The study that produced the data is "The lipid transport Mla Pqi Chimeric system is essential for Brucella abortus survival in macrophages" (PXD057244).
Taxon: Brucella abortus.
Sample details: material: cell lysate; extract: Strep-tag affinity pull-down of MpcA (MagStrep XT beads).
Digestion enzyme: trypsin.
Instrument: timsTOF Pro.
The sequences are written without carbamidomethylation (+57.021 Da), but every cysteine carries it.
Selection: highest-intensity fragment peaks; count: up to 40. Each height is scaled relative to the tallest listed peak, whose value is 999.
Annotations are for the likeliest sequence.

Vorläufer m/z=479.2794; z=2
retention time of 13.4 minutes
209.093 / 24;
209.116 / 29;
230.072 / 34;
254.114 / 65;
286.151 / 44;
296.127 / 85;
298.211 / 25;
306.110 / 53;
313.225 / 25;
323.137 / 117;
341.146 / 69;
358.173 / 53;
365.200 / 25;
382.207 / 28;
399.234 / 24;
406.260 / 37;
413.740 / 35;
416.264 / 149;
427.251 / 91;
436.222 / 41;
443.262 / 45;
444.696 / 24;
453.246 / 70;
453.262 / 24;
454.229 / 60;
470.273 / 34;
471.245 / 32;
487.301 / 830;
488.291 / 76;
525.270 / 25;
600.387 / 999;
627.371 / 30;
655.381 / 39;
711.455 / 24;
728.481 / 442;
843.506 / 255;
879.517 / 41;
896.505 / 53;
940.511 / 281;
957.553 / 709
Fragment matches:
y3 416.264
y4 487.301
y5 600.387
y6 728.481
y7 843.506
b3 358.173
b6 655.381
y2-NH3 286.151
y3-NH3 399.234
y6-NH3 711.455
y7-NH3 2+ 413.740
b3-NH3 341.146
b4-H2O 453.246
b4-NH3 454.229
b5-NH3 525.270
parent-H2O 2+ 470.273
parent 957.553
int. KLA 313.225
Interpretation: NDKLALQR
Match probability: 99%
Molecular formula: C40H72N14O13
Calculated mass: 956.5403 Da
Precursor error: +4.1 ppm
Explained intensity: 76%
Cleavages seen: 6 of 7
From protein: Chaperone protein DnaK (dnaK, Q57AD7)
Neutral mass: 956.544 Da